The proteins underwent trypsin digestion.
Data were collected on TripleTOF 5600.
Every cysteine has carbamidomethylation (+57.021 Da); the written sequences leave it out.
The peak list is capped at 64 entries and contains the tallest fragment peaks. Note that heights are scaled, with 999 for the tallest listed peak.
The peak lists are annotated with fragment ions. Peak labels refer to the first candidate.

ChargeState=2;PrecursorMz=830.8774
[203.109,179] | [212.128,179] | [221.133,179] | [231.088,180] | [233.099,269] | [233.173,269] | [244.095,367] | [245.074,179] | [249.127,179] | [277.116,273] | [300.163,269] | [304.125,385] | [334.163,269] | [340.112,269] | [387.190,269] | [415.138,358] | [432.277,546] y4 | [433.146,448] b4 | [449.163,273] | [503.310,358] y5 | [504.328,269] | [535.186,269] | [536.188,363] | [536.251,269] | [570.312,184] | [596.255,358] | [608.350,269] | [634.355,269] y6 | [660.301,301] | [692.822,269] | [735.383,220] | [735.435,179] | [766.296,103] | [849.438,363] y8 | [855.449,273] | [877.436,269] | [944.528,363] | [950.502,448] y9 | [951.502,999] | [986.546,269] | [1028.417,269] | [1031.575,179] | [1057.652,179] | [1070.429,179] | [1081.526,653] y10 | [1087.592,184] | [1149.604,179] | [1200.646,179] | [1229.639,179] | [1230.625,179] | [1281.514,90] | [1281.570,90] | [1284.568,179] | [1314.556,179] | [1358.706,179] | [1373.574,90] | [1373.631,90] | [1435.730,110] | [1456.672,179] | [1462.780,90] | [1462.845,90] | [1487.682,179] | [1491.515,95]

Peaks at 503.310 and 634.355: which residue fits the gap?
A difference of 131.045 is observed; it matches methionine (M), residue mass 131.040.

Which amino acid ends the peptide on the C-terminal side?
K, lysine.

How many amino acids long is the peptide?
The peptide is 15 residues long.

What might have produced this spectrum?
MGDEFMTNTMATLAK
How sure: 99%